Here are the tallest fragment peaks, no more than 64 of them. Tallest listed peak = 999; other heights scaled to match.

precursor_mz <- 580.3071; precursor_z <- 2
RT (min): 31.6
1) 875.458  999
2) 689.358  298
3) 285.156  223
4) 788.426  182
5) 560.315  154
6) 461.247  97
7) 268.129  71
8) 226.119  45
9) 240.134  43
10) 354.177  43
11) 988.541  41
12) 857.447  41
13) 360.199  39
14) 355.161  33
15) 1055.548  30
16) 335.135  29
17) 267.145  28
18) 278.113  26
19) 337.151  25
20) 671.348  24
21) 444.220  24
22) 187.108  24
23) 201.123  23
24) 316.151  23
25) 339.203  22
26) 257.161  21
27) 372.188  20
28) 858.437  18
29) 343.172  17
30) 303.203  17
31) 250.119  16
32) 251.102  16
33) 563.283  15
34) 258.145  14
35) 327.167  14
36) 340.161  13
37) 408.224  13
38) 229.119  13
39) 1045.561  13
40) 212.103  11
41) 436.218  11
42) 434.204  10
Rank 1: NGISVEVTGQR
Estimated probability: 99%
Chemical formula: C47H82N16O18
Theoretical neutral mass: 1158.5993 Da
Mass error: +0.3 ppm
Explained intensity: 88%
Protein: DUF1318 domain-containing protein (CT1722, Q8KBR2)
Species: Chlorobaculum tepidum
Precursor neutral mass: 1158.600 Da
Stretches of unproven order: G9-R11
Assigned peaks: 187.11 = internal-SV, 201.12 = internal-IS, 229.12 = internal-VE, 240.13 = internal-GIS-H2O, 257.16 = a3, 258.15 = internal-GIS, 267.15 = b3-H2O, 268.13 = b3-NH3, 285.16 = b3, 316.15 = internal-SVE, 343.17 = y3-NH3, 354.18 = b4-H2O, 355.16 = b4-NH3, 360.20 = y3, 372.19 = b4, 444.22 = y4-NH3, 461.25 = y4, 560.32 = y5, 671.35 = y6-H2O, 689.36 = y6, 788.43 = y7, 858.44 = y8-NH3, 875.46 = y8, 988.54 = y9, 1045.56 = y10

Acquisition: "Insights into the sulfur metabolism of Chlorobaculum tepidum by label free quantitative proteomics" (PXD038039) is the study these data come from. Source species: Chlorobaculum tepidum TLS. Sample conditions: material: extracellular sulfur globules; time: 40 hours post incubation. Proteolysis was carried out with trypsin. Fragmentation by HCD.